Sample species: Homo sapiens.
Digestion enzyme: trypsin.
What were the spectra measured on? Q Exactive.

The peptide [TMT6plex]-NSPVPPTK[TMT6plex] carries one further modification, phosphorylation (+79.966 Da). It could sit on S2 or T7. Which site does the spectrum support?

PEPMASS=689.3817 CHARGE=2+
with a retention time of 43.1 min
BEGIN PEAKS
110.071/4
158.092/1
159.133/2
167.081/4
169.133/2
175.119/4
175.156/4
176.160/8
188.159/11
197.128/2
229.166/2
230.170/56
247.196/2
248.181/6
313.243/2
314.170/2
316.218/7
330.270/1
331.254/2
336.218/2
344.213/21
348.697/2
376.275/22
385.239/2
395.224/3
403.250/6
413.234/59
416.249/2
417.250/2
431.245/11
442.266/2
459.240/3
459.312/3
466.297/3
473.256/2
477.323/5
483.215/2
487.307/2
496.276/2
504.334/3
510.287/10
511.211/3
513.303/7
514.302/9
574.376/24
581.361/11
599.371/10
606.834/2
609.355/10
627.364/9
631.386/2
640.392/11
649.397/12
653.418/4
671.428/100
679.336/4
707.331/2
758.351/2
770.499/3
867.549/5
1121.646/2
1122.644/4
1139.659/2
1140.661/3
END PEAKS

Judged by y_2 at 477.323, y_3 at 574.376 and y_4 at 671.428, the fit is to S2 and not to T7. The modification is placed on S2, which gives [TMT6plex]-NS[Phospho]PVPPTK[TMT6plex].

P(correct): 99%
Labelled peaks:
376.275: y_1
477.323: y_2
574.376: y_3
671.428: y_4
336.218: y_4++
770.499: y_5
867.549: y_6
344.213: b_1
511.211: b_2
707.331: b_4
459.312: y_2-H2O
653.418: y_4-H2O
413.234: b_2-H3PO4
510.287: b_3-H3PO4
609.355: b_4-H3PO4
316.218: a_1
483.215: a_2
679.336: a_4
640.392: precursor-H3PO4++
169.133: int(PV-CO)
197.128: int(PV)
230.170: cleaved tag